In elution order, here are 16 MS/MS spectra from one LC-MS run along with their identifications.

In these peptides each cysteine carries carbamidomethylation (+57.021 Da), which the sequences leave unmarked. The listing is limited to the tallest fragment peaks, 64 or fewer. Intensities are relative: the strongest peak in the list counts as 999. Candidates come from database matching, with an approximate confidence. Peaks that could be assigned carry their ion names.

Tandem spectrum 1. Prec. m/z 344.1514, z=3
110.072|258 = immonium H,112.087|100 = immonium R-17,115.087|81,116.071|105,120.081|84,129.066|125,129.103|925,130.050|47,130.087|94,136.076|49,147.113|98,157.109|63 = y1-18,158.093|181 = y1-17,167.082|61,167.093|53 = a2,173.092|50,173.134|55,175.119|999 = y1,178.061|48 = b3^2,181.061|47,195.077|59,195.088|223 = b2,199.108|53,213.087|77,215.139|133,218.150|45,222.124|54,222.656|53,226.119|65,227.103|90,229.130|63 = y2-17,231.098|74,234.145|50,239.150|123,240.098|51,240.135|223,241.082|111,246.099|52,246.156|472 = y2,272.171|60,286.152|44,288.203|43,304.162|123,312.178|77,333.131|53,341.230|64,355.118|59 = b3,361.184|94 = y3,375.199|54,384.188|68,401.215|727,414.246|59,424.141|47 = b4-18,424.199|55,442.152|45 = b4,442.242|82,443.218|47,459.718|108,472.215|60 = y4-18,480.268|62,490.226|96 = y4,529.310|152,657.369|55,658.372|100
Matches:
1. GHCSVEDAR (99%)
Modifications: only the fixed ones
Error: +2.5 ppm
Explained intensity: 36%
Backbone bonds with an ion: 7 of 8
Precursor neutral mass: 1029.432 Da

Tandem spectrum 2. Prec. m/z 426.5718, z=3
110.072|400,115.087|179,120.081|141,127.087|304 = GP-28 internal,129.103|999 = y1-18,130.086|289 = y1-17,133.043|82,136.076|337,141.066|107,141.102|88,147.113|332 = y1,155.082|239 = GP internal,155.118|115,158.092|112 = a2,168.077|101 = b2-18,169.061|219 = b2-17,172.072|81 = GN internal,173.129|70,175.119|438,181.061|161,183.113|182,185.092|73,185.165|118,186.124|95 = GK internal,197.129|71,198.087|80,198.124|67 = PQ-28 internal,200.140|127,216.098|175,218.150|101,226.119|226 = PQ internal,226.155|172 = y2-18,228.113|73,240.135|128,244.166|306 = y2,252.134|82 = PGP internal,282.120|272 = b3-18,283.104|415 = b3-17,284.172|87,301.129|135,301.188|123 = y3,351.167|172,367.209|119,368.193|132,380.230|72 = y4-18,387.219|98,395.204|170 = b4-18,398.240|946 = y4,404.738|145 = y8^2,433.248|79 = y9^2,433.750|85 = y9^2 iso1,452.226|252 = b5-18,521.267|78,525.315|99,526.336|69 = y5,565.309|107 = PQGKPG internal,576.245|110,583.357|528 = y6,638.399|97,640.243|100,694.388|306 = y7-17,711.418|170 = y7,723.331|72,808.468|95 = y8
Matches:
1. QGNIGPQGKPGPK (99%)
Modifications: none
Error: +3.7 ppm
Explained intensity: 62%
Backbone bonds with an ion: 9 of 12
Protein: Pulmonary surfactant-associated protein D (Sftpd, P50404)
Residues: 125-137
Precursor neutral mass: 1276.694 Da

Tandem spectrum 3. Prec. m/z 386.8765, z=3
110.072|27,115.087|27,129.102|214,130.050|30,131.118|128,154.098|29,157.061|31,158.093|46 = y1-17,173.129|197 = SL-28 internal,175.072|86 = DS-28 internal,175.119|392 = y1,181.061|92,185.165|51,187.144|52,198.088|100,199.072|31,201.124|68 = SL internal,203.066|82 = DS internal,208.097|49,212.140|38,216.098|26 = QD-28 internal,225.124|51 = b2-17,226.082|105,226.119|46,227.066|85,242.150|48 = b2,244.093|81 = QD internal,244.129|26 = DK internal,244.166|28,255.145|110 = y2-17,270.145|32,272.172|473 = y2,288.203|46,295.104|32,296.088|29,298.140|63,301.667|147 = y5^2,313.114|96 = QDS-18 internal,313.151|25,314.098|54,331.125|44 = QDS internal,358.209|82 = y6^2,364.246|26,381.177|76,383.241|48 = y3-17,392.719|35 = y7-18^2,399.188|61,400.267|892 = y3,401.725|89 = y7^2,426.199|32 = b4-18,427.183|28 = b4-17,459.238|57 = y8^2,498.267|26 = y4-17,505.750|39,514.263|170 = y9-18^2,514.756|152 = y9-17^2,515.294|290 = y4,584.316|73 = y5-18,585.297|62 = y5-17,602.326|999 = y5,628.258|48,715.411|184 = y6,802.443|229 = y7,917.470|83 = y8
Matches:
1. IQDSLSDKPR (99%)
Modifications: none
Error: +3.1 ppm
Explained intensity: 76%
Backbone bonds with an ion: 8 of 9
Protein: Serum paraoxonase/lactonase 3 (Pon3, Q62087)
Residues: 306-315
Precursor neutral mass: 1157.608 Da

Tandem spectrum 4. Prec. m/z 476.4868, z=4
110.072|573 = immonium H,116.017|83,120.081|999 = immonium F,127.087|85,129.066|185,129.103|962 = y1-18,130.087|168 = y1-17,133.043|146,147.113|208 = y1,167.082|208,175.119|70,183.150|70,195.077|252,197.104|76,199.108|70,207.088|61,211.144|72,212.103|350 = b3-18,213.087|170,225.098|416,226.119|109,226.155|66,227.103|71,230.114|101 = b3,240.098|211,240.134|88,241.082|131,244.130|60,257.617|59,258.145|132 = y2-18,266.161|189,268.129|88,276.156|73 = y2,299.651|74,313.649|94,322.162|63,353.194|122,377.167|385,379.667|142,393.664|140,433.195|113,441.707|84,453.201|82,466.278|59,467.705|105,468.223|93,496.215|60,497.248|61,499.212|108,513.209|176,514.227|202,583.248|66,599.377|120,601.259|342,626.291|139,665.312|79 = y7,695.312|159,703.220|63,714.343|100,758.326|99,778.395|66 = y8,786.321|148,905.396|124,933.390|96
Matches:
1. ATGPKPDSSHFISGSASEK (90%)
Modifications: none
Error: +3.2 ppm
Explained intensity: 36%
Backbone bonds with an ion: 5 of 18
Protein: LIM domain only 7 (Lmo7, A0AAQ4VMW3)
Residues: 951-969
Precursor neutral mass: 1901.918 Da

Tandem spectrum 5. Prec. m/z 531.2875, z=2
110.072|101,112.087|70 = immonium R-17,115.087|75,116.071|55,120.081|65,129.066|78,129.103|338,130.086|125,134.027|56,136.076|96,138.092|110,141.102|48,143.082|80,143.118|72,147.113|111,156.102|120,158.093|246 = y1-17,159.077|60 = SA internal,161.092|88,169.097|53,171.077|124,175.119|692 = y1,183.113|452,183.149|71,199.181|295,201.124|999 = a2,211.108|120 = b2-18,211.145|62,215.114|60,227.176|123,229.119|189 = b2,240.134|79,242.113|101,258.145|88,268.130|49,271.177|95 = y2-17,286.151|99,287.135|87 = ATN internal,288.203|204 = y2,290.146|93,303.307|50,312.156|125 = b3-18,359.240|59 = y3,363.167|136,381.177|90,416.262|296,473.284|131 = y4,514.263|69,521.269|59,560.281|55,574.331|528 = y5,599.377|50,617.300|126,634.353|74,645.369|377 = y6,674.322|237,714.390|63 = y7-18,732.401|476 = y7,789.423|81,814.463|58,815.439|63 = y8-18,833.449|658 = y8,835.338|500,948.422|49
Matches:
1. EVTSATNALR (90%)
Modifications: none
Error: +8.6 ppm
Explained intensity: 50%
Backbone bonds with an ion: 8 of 9
Protein: U1 small nuclear ribonucleoprotein A (Snrpa, Q62189)
Residues: 67-76
Precursor neutral mass: 1060.560 Da

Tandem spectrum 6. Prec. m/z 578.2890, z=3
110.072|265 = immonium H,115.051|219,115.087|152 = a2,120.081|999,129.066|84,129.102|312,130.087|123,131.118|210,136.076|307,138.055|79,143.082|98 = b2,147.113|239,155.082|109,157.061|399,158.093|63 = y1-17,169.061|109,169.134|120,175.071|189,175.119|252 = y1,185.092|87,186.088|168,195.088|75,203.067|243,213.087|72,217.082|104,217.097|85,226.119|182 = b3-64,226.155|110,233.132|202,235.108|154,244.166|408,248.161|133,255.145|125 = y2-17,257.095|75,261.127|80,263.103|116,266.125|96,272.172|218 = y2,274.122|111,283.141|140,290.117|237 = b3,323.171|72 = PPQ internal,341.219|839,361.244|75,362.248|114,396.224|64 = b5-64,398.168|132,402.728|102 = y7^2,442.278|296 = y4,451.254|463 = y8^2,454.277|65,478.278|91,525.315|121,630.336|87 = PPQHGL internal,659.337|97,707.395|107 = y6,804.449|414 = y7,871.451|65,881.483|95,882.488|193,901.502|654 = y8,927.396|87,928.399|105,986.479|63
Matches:
1. AAM[+15.9949]LGQEDPPQHGLPR (99%)
Modifications: oxidation on M3
Error: +5.1 ppm
Explained intensity: 32%
Backbone bonds with an ion: 8 of 15
Protein: Fatty acid synthase (Fasn, P19096)
Residues: 1160-1175
Precursor neutral mass: 1731.845 Da

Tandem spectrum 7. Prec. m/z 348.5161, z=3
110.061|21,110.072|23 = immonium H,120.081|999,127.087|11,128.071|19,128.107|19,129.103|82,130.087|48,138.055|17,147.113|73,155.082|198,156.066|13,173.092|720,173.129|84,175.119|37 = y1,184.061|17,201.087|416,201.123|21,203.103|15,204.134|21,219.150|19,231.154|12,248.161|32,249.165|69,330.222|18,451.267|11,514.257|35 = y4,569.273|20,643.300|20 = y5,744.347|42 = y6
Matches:
1. VSITEAMHR (90%)
Modifications: none
Error: +3.4 ppm
Explained intensity: 5%
Backbone bonds with an ion: 4 of 8
Protein: Plectin (Plec, Q9QXS1)
Residues: 4436-4444
Precursor neutral mass: 1042.526 Da

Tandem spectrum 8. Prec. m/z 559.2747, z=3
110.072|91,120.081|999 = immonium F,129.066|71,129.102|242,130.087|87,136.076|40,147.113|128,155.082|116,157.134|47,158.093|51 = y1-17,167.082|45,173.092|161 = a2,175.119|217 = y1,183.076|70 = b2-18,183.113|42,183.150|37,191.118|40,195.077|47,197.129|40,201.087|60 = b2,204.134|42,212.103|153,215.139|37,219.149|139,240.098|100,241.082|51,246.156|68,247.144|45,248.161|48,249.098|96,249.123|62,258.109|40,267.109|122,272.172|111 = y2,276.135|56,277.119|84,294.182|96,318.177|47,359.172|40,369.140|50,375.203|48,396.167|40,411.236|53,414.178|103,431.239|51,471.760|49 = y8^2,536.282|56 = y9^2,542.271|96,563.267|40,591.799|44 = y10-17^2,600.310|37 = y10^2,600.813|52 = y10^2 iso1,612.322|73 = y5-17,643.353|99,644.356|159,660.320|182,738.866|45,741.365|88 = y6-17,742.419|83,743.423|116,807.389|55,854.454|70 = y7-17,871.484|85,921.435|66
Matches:
1. EAFEQEAIESNRPR (99%)
Modifications: none
Error: +3.6 ppm
Explained intensity: 36%
Backbone bonds with an ion: 6 of 13
Precursor neutral mass: 1674.802 Da

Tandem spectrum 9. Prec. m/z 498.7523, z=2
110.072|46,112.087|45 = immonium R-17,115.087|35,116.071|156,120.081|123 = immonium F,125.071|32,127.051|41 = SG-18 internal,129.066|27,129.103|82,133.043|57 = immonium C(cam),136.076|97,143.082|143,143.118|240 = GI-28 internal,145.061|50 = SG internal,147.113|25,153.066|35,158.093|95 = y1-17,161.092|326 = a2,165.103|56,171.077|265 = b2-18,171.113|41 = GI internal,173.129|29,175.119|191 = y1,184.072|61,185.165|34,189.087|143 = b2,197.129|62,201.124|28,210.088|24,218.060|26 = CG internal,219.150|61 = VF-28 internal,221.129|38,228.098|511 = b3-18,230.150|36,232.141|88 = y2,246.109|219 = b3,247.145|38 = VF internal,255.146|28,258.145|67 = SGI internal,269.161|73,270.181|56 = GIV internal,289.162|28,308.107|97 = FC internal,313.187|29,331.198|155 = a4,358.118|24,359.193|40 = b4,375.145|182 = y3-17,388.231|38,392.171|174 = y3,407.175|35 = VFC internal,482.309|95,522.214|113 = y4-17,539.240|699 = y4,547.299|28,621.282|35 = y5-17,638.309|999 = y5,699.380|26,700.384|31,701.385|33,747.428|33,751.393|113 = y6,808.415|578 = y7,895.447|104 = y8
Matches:
1. TSGIVFCGR (99%)
Modifications: only the fixed ones
Error: +4.2 ppm
Explained intensity: 80%
Backbone bonds with an ion: 8 of 8
Protein: NK13 (Serpinb6b, O08804)
Residues: 365-373
Precursor neutral mass: 995.490 Da

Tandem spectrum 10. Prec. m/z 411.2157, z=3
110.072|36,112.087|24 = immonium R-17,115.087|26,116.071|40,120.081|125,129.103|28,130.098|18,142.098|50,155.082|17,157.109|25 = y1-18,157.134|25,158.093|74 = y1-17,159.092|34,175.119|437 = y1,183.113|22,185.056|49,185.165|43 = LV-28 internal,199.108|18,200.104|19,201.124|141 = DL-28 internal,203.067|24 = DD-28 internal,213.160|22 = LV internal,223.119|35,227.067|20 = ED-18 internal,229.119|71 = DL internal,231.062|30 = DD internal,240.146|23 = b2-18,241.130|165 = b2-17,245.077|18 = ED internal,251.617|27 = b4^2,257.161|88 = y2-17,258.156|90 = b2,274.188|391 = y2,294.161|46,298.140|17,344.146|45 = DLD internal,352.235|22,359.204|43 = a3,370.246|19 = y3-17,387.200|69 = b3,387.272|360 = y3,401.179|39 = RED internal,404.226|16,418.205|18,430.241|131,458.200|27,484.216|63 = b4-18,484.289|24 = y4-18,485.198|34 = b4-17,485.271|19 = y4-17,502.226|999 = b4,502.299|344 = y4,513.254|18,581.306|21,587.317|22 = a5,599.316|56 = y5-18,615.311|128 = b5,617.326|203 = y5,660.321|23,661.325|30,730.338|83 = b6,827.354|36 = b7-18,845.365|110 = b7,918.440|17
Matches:
1. TREDLDDLVR (99%)
Modifications: none
Error: +3.9 ppm
Explained intensity: 83%
Backbone bonds with an ion: 8 of 9
Protein: L-xylulose reductase (Dcxr, Q91X52)
Residues: 40-49
Precursor neutral mass: 1230.625 Da

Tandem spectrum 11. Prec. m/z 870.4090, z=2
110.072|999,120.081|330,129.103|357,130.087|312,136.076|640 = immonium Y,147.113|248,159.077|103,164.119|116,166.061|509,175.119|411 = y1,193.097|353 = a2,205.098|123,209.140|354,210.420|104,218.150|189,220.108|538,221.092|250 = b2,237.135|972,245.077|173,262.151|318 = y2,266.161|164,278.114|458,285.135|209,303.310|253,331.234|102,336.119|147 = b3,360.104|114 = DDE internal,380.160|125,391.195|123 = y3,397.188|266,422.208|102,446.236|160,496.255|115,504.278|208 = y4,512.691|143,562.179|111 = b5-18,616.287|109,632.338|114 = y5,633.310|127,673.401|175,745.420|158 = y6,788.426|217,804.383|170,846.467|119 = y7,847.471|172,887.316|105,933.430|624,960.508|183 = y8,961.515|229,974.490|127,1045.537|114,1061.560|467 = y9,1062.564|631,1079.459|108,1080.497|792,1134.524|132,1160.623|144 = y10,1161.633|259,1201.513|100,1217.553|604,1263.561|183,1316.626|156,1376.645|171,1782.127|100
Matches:
1. YGDDEVTNTLQLESR (99%)
Modifications: none
Error: +1.4 ppm
Explained intensity: 23%
Backbone bonds with an ion: 12 of 14
Protein: Rhotekin (Rtkn, Q8C6B2)
Residues: 387-401
Precursor neutral mass: 1738.803 Da

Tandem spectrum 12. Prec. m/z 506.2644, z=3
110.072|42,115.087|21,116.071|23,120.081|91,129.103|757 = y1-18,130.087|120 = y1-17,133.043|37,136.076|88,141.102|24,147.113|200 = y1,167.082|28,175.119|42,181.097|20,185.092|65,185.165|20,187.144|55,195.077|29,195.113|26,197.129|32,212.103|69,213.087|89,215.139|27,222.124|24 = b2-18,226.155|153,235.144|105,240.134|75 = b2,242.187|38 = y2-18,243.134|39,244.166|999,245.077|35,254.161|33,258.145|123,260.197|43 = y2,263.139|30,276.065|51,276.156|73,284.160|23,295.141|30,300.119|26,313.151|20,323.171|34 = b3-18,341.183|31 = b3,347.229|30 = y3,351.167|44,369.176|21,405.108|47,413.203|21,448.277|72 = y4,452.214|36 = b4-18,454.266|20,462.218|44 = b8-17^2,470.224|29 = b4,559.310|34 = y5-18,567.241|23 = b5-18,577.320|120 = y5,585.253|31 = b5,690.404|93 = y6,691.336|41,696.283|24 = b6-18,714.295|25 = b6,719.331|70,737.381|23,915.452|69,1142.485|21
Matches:
1. [-17.0265]-QKTEDELLETSLK (99%)
Modifications: cyclisation to pyroglutamate on the N-terminus
Error: +3.0 ppm
Explained intensity: 39%
Backbone bonds with an ion: 11 of 12
Protein: Carboxylesterase 1D (Ces1d, Q8VCT4)
Residues: 287-299
Precursor neutral mass: 1515.771 Da

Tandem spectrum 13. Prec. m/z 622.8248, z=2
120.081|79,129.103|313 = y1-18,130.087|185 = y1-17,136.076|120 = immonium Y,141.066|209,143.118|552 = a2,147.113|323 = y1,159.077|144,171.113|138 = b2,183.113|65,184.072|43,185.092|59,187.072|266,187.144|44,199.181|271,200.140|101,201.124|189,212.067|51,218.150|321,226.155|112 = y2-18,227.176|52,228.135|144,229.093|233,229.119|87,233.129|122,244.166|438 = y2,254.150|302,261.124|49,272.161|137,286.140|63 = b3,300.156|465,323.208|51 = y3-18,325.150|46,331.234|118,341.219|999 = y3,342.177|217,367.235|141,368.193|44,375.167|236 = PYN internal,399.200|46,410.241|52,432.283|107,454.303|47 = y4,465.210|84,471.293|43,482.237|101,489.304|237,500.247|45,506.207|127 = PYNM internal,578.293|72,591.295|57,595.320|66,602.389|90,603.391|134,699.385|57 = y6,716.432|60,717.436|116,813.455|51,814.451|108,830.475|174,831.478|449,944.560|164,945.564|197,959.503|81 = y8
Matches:
1. GLDPYNMLPPK (99%)
Modifications: none
Error: +6.4 ppm
Explained intensity: 37%
Backbone bonds with an ion: 7 of 10
Precursor neutral mass: 1243.635 Da
Likely co-fragmented peptide: ADLINNLGTIAK [z=2] - b2 187.072, y2 218.150, b3 300.156, y3 331.234, y4 432.283, y5 489.304, y6 602.389, y7 716.432, y8 830.475

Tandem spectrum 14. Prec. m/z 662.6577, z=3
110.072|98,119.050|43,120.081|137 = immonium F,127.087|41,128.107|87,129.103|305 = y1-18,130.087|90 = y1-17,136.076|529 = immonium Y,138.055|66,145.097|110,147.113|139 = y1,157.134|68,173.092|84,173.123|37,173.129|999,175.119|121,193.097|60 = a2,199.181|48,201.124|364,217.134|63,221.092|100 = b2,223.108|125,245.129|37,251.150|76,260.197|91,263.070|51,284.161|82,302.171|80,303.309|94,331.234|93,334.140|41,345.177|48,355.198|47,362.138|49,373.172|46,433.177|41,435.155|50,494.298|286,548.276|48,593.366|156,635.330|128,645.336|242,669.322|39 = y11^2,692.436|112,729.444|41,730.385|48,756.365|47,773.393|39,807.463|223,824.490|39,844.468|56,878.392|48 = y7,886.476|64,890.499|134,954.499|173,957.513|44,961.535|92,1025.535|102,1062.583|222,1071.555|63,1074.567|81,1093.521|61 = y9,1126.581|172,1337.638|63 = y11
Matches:
1. YGSDIIPFSKVDEEQMK (90%)
Modifications: none
Error: +3.1 ppm
Explained intensity: 21%
Backbone bonds with an ion: 5 of 16
Protein: X-ray repair cross-complementing protein 5 (Xrcc5, P27641)
Residues: 316-332
Precursor neutral mass: 1984.951 Da

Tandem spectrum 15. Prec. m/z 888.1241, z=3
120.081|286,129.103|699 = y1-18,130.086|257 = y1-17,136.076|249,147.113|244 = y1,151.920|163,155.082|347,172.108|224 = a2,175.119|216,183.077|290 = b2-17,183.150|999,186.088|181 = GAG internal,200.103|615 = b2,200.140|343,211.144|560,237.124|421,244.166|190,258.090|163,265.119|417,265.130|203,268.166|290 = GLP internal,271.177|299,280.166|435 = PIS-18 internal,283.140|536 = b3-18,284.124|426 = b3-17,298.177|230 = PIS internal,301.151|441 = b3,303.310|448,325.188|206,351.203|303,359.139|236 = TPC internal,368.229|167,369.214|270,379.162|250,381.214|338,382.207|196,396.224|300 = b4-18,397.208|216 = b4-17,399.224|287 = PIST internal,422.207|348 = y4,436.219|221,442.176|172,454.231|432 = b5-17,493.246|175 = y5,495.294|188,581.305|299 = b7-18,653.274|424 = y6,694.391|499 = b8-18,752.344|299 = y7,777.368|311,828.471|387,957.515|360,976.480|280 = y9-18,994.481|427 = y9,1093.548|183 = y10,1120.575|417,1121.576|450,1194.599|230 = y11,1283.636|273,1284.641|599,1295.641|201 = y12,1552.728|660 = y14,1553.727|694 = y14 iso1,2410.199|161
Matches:
1. QATLGAGLPISTPCTTVNKVCASGMK (90%)
Modifications: only the fixed ones
Error: +8.1 ppm
Explained intensity: 51%
Backbone bonds with an ion: 12 of 25
Protein: Acetyl-CoA acetyltransferase, mitochondrial (Acat1, Q8QZT1)
Residues: 103-128
Precursor neutral mass: 2661.350 Da

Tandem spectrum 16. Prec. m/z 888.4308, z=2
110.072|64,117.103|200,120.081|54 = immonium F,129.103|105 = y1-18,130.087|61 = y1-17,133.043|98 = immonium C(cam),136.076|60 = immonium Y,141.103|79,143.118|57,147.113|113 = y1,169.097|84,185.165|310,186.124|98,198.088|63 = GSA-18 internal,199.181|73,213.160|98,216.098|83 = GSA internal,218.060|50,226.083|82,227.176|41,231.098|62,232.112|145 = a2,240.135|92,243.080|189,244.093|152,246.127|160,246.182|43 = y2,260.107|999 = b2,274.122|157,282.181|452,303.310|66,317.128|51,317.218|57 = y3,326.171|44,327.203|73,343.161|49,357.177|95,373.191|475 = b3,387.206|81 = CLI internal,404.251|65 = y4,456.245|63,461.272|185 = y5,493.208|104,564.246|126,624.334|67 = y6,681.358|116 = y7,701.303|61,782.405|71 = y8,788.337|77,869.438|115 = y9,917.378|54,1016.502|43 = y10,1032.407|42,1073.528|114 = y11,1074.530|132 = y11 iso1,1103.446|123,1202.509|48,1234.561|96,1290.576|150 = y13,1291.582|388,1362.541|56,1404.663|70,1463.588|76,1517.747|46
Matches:
1. VCLIGCGFSTGYGSAVK (99%)
Modifications: only the fixed ones
Error: +5.0 ppm
Explained intensity: 45%
Backbone bonds with an ion: 14 of 16
Protein: Alcohol dehydrogenase 1 (Adh1, P00329)
Residues: 170-186
Precursor neutral mass: 1774.847 Da

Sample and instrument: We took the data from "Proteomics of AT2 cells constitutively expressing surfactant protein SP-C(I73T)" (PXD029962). The sample was obtained from Mus musculus. Recorded for this sample: strain: C57BL/6J; material: isolated lung alveolar type 2 cells; genotype: Sftpc I73T knock-in with Emc3 deletion in AT2 cells (I73T/CreERT;Emc3 flox/flox). Proteolytic enzyme: trypsin. The mass spectrometer used was Q Exactive HF, with HCD as the fragmentation method.